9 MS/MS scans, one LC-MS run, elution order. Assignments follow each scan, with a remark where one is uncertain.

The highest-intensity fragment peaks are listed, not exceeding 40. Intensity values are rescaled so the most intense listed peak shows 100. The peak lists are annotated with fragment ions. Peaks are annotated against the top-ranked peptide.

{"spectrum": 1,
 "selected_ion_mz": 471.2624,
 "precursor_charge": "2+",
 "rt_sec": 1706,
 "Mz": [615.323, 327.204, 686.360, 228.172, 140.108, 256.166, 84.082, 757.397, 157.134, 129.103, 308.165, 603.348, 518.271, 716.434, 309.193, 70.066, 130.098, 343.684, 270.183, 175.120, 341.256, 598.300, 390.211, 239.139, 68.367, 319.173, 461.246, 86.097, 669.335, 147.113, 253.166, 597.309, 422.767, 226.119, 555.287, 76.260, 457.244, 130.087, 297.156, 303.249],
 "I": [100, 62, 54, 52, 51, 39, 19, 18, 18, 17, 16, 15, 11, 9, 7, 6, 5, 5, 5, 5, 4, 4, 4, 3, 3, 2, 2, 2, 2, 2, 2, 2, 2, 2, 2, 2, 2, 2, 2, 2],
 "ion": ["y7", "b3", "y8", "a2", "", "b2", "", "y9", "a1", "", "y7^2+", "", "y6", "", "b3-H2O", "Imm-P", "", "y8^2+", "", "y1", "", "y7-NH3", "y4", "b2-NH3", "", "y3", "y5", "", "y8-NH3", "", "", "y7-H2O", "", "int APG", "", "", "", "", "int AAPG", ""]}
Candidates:
1. K[Propionyl]AAPGAAGSR | 0.85
2. [Propionyl]-KAAPGAAGSR | 0.05
The peaks do not settle the modification site.
Formula: C39H68N14O13
Residues whose order the peaks leave open: G8-S9

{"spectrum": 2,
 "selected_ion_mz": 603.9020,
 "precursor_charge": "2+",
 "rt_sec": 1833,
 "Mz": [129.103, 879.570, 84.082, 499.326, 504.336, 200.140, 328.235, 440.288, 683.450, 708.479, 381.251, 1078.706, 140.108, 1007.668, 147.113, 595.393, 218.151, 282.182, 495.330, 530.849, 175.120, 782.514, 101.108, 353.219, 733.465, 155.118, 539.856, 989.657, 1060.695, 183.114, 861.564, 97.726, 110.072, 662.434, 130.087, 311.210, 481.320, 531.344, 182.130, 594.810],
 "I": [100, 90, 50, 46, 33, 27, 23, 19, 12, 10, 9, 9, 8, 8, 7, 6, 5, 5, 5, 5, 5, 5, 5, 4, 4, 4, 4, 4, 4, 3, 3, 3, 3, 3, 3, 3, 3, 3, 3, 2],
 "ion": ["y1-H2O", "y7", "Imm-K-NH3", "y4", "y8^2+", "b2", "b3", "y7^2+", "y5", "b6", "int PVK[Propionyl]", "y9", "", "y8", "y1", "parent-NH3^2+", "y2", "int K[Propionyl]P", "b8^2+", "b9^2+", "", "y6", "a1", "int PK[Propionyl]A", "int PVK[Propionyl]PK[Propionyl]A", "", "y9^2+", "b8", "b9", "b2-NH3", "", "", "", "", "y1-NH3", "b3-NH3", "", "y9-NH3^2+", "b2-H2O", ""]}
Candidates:
1. KAKPVK[Propionyl]PK[Propionyl]AK | 0.90
Formula: C57H103N15O13
Residues whose order the peaks leave open: P7-K8

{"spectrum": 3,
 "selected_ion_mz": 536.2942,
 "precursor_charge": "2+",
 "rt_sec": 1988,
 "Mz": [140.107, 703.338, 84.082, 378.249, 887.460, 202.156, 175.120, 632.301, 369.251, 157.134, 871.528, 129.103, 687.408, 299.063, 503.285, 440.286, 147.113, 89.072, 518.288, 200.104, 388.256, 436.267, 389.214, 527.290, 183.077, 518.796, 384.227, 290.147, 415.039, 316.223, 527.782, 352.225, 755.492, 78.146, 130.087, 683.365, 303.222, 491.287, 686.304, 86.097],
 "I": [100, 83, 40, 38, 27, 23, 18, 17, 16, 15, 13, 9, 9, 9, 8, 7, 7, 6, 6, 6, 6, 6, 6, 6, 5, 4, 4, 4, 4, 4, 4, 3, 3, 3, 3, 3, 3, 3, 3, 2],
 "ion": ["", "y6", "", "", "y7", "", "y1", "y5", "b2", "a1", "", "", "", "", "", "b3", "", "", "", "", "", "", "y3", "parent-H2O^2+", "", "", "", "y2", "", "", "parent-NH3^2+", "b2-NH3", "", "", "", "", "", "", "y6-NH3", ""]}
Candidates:
1. K[Propionyl]K[Propionyl]ANEVDR | 0.90
Formula: C45H78N14O16
Residues whose order the peaks leave open: N4-E5

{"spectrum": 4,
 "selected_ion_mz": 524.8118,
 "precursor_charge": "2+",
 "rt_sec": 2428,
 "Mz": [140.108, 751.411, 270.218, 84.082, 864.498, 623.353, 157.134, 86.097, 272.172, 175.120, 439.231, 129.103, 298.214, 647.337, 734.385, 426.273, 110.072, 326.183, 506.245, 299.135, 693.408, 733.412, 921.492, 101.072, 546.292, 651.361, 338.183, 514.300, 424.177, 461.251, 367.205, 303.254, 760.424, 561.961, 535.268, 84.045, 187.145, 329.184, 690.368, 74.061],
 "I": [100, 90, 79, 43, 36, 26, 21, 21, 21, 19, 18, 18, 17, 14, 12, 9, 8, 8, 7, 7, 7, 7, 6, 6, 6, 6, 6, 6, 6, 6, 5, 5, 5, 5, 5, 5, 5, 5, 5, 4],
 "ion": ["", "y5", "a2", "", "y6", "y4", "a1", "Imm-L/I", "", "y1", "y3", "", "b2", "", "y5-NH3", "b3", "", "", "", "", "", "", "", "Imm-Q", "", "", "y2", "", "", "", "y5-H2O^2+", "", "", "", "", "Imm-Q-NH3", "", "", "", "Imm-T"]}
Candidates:
1. K[Propionyl]LQK[Propionyl]TYR | 0.85
Formula: C48H81N13O13
Residues whose order the peaks leave open: none

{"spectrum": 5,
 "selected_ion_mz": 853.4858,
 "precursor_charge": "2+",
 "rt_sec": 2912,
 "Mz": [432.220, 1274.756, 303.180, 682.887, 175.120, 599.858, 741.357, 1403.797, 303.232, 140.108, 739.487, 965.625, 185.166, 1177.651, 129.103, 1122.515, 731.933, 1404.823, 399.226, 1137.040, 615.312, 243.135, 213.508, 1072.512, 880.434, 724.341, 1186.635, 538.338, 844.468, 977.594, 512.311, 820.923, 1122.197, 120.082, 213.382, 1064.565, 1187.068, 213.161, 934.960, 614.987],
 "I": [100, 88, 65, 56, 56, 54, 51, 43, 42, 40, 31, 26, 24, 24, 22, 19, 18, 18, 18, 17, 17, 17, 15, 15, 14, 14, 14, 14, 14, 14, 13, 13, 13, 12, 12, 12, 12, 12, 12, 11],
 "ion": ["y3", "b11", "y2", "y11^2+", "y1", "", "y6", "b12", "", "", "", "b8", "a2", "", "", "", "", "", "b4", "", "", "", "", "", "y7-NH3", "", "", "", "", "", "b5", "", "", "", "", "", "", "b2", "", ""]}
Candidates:
1. IVEGILK[Propionyl]RPPDEQR | 0.90
Formula: C75H128N22O23
Residues whose order the peaks leave open: I1-V2, L6-R8, P9-D11

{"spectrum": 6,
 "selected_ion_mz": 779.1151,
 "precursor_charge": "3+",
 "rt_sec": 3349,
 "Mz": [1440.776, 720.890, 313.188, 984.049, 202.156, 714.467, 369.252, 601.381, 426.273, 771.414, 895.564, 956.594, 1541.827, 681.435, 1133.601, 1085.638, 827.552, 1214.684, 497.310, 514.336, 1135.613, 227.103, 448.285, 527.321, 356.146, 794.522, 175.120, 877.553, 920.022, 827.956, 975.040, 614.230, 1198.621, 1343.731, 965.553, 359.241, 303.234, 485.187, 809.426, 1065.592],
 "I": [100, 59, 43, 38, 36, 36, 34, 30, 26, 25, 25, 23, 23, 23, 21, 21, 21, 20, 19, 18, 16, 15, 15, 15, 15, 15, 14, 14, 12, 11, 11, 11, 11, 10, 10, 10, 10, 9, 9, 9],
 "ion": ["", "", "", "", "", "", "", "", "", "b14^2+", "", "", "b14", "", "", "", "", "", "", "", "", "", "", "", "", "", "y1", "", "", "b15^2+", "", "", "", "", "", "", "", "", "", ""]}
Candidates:
1. IGGLFIYNHKGEVLISRVYR isolated at M+1 | 0.50
2. SAPSTGGVKKPHRYRPGTVALR | 0.15
More than one sequence is compatible with the scan.

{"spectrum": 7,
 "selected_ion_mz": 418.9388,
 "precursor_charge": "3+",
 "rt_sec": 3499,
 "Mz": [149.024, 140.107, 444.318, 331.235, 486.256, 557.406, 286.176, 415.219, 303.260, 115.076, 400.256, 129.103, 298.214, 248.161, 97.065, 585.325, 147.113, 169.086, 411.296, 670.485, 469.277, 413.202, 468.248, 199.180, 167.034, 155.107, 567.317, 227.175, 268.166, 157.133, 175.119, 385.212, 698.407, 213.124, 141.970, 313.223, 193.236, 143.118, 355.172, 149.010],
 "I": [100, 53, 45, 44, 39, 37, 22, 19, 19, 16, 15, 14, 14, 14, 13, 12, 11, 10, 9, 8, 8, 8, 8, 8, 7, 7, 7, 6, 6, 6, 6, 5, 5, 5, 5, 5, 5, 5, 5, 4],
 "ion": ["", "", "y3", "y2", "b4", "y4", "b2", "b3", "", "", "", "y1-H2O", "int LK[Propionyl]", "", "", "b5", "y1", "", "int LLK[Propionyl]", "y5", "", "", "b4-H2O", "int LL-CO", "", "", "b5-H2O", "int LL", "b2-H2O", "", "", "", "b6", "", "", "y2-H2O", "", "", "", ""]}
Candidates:
1. TK[Propionyl]EAVLLLK[Propionyl]K | 0.85
Formula: C59H107N13O16
Residues whose order the peaks leave open: T1-K2

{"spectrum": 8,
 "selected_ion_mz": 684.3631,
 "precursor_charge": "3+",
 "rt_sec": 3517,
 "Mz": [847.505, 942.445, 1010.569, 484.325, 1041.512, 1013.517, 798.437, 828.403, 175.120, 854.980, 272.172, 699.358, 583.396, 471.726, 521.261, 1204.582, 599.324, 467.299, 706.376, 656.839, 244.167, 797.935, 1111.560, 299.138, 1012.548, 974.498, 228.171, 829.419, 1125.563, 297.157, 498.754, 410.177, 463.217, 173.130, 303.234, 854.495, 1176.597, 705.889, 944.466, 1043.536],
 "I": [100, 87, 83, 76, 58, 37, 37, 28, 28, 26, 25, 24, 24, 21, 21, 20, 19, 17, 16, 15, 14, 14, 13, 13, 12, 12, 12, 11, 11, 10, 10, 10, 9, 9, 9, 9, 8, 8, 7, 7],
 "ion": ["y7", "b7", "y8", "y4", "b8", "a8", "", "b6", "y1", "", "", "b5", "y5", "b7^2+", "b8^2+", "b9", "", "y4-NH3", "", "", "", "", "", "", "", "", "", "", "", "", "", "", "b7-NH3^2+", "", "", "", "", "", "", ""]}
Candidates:
1. K[Propionyl]RGWDENVYYTVPLVR | 0.85
Formula: C95H143N25O26
Residues whose order the peaks leave open: K1-D5, Y10-T11, P13-V15

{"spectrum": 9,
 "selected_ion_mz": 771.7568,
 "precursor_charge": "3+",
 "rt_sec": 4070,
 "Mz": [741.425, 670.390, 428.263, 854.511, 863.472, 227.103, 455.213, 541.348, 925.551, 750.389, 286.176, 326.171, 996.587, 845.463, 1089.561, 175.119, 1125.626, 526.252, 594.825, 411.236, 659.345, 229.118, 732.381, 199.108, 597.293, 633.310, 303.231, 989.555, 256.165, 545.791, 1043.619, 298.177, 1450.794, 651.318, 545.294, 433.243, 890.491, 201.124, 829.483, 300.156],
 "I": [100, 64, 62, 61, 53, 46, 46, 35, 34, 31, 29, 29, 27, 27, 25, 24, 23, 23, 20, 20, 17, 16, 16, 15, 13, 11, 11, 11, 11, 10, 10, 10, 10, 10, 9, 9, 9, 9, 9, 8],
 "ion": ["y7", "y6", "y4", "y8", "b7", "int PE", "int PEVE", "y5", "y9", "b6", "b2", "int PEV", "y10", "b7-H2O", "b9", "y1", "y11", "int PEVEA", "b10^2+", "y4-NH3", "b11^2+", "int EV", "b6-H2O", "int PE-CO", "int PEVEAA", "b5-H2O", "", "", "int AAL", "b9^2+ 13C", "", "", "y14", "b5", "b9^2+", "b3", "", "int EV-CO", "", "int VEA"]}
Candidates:
1. TK[Propionyl]FSMVLPEVEAALAEIPGVR | 0.85
Formula: C105H173N25O31S
Residues whose order the peaks leave open: T1-K2, S4-M5, P8-E9, P18-V20

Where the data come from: The sample analysed here came from Homo sapiens. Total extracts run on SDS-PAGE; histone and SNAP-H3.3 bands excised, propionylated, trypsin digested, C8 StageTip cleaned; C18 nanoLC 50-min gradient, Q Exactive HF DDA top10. Conditions of this sample: strain: U2OS; material: cells (histone gel bands from total extract). The sample was digested using trypsin. Precursors were fragmented using HCD; instrument: Q Exactive HF.